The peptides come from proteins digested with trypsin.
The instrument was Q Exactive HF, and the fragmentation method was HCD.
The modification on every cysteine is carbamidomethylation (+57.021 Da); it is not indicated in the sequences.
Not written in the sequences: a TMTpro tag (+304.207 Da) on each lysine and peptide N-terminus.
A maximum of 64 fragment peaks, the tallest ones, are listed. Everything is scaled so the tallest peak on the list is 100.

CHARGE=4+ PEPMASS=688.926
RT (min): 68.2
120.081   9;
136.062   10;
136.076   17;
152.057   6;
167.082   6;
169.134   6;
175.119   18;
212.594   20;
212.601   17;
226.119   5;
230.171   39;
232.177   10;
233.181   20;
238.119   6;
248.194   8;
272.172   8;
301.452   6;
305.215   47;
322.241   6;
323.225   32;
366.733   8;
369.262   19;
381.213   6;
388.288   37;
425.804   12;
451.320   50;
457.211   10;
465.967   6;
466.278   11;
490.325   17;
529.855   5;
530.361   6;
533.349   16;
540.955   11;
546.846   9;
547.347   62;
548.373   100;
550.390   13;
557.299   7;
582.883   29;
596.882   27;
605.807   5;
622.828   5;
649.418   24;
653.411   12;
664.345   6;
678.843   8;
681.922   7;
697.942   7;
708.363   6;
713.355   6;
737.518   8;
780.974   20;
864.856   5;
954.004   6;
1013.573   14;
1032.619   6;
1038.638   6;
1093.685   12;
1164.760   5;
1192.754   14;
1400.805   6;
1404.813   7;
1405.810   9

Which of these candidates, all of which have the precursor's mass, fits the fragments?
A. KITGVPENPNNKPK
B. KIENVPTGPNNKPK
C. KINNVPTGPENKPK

Final answer: B, KIENVPTGPNNKPK. Ion matches (b and y): 6 for A, 13 for B and 5 for C.

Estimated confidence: confident, 99%
Annotation: 451.320 is y1, 548.373 is y2, 653.411 is y6^2, 681.922 is y7^2, 780.974 is y9^2, 737.518 is b1, 369.262 is b1^2, 425.804 is b2^2, 490.325 is b3^2, 1093.685 is b4, 547.347 is b4^2, 1192.754 is b5, 596.882 is b5^2, 530.361 is y2-H2O, 1164.760 is a5, 305.215 is cleaved tag